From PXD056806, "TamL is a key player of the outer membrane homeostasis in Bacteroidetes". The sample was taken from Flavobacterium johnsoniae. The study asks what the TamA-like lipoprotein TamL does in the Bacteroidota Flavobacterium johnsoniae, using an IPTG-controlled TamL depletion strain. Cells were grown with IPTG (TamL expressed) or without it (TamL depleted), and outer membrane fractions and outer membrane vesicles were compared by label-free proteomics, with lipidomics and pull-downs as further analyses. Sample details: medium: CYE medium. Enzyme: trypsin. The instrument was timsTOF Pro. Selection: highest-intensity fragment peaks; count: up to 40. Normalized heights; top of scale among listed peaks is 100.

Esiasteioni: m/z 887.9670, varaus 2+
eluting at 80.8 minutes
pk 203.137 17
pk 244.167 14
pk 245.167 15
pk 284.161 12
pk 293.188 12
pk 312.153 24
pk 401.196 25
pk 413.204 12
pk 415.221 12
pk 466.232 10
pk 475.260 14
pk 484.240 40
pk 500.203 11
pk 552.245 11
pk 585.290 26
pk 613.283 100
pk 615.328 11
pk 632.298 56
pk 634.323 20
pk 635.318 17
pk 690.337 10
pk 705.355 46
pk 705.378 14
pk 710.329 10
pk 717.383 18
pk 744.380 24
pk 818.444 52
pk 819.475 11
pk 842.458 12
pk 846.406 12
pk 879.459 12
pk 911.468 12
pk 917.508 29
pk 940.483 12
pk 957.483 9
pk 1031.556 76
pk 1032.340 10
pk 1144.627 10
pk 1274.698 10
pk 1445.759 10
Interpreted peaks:
244.167: y2 +PK
634.323: y5 +DFQ
705.355: y6 +A
818.444: y7 +L
917.508: y8 +V
1031.556: y9 +N
1144.627: y10 +L
1445.759: y13 +ATE
401.196: b4
744.380: b7 +TEL
957.483: b9 +NV
312.153: b3-H2O
484.240: b5-H2O
613.283: b6-H2O
879.459: parent-NH3^2
415.221: internal-LATE
Candidate peptides:
1. DTLATELNVLADFQPK | 99%
Modifications: none
Molecular formula: C79H127N19O27
Precursor error: +2.6 ppm
Backbone bonds with an ion: 9 of 15
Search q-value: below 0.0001
Protein match: Sugar or nucleoside kinase, ribokinase family (SAMN05444388_101810, A0A1M5HDD8)
Residues: 95-110
Observed mass: 1773.919 Da